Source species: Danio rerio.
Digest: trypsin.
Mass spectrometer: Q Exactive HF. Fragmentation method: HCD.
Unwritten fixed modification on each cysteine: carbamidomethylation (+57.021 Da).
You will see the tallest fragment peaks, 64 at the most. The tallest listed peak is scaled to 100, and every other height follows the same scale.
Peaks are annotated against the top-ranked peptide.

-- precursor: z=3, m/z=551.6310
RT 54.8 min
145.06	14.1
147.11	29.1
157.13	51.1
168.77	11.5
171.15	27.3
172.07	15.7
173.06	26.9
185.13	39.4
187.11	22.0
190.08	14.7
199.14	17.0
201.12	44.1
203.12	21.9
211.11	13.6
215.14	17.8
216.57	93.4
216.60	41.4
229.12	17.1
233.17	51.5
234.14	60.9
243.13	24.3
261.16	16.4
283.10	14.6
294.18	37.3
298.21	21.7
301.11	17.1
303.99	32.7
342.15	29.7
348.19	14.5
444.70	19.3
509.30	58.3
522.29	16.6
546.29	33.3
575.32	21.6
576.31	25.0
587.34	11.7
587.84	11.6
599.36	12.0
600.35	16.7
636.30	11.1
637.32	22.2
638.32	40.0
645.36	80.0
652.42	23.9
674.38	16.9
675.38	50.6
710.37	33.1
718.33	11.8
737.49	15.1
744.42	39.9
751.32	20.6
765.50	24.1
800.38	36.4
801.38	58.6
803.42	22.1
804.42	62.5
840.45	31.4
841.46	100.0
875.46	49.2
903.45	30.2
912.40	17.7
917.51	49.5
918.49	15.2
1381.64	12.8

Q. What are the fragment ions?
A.
m/z 147.11: y1
m/z 234.14: y2
m/z 636.30: y6
m/z 751.32: y7
m/z 444.70: y8²⁺
m/z 652.42: b6
m/z 765.50: b7
m/z 509.30: b9²⁺
m/z 587.34: b11²⁺
m/z 710.37: b13²⁺

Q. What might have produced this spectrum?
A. RPAILTIHDVGMDSK [confident, 99%]
Probable second peptide in the scan: DGQYDLDFK (2+, m/z 550.75): b2 173.06, y2 294.18, b3 301.11, y4 522.29, y5 637.32, y6 800.38